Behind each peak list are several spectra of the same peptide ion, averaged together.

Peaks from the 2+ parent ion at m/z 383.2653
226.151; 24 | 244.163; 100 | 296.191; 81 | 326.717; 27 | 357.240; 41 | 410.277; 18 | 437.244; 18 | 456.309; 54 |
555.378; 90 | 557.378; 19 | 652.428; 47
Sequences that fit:
* LPVVIPK | 0.99
Mods: none
Order not fixed by the main ion series: P6-K7
Marked peaks:
226.151; 24 [y2-H2O] | 244.163; 100 [y2] | 296.191; 81 [PVV internal] | 326.717; 27 [y6(2+)] | 357.240; 41 [y3] | 410.277; 18 [none] | 437.244; 18 [none] | 456.309; 54 [y4] |
555.378; 90 [y5] | 557.378; 19 [none] | 652.428; 47 [y6]

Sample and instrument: Sample from Zea mays. Acquired with CID fragmentation.